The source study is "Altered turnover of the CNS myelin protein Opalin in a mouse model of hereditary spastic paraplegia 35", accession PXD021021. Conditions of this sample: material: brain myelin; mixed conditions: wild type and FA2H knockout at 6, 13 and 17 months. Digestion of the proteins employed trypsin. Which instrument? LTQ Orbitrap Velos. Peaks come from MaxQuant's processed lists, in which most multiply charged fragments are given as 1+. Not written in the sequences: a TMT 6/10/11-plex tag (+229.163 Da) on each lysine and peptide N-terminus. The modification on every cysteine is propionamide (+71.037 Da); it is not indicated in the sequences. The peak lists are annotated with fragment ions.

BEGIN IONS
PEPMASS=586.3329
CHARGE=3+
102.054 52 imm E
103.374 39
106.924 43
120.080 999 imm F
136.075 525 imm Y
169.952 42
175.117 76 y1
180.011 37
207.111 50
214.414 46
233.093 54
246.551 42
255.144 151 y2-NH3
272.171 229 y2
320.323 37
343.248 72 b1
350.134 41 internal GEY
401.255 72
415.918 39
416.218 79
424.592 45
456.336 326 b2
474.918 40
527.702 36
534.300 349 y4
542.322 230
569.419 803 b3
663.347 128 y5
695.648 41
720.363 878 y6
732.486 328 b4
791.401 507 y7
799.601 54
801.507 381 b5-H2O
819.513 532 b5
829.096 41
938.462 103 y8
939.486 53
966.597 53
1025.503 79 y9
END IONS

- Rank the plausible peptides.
  LLIYSFAGEYVPR (confidence 99%)

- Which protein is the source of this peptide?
  Tyrosine-protein phosphatase non-receptor type substrate 1 (Sirpa, P97797), residues 77 to 89.

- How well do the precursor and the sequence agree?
  Theory gives m/z 586.3327; the error is then +0.4 ppm.